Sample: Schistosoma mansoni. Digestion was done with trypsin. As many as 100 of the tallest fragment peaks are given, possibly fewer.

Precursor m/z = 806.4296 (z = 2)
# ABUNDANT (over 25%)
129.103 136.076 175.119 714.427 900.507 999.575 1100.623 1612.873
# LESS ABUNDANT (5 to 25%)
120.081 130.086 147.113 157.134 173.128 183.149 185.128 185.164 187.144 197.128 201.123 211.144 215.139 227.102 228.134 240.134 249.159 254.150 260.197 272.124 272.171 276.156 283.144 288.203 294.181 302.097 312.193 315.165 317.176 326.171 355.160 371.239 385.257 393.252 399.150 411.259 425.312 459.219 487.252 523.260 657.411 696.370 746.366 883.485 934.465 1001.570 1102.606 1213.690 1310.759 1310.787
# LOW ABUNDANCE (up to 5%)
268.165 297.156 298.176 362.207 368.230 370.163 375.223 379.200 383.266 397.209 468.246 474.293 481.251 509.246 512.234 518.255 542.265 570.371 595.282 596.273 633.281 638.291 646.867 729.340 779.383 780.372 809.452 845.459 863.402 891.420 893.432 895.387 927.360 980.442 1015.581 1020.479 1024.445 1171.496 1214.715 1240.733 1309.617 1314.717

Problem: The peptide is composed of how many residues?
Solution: Peptide length = 15 residues.

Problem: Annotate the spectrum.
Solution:
y1 175.119
y2 288.203
PLT-H2O internal 294.181
b3 302.097
PLT internal 312.193
y3-NH3 368.230
y3 385.257
GEPL internal 397.209
b4 399.150
PLTV internal 411.259
b5 512.234
y5 570.371
y6 657.411
y7 714.427
y8-NH3 883.485
y8 900.507
y9 999.575
y10 1100.623
y11 1213.690
y12 1310.759

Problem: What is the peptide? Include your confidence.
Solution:
1. N(deam)GEPLTVWGSGKPLR - high, 98%

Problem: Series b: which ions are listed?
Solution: b3, b4 and b5.

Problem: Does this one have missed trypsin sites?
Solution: Missed cleavages: none.

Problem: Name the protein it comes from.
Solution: GDP-L-fucose synthase (A0A3Q0KJX7), residues 199 to 213 (not unique: other genes encoding it, 1).